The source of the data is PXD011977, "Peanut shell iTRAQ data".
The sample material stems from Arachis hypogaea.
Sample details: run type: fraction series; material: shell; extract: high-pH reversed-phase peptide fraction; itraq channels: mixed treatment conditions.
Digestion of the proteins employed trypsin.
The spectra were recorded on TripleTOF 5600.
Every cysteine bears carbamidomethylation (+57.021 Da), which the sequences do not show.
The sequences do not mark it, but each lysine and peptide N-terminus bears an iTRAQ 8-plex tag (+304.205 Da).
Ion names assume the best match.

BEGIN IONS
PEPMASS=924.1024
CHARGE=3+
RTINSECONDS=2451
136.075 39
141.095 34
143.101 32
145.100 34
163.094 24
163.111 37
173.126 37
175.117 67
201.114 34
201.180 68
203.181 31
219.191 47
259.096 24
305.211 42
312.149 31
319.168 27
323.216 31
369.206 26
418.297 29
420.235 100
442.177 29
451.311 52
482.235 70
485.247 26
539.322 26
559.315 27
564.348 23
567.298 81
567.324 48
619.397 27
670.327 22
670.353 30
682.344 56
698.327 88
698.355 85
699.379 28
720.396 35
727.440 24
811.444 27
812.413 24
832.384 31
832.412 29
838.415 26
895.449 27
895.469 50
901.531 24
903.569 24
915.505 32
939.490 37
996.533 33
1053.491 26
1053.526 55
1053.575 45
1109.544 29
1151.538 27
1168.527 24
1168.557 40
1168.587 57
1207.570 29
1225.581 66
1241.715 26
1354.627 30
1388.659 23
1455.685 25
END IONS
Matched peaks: 175.117 [y1 +R] | 319.168 [y3 +GS] | 482.235 [y4 +Y] | 682.344 [y6 +SI] | 895.469 [y9 +GGV] | 1225.581 [y13] | 1354.627 [y14 +E] | 1455.685 [y15 +T] | 420.235 [b1 +D] | 567.298 [b2 +F] | 698.355 [b3 +M] | 811.444 [b4 +I] | 939.490 [b5 +Q] | 1053.526 [b7 +GG] | 1168.557 [b8 +D] | 1207.570 [y13-H2O] | 1151.538 [b8-NH3] | 539.322 [a2] | 670.353 [a3] | 136.075 [immonium Y] | 305.211 [whole tag]
Peptide call: DFMIQGGDFTEGN[Deamidated]GTGGVSIYGSR [0.75]
Neutral mass: 2769.285 Da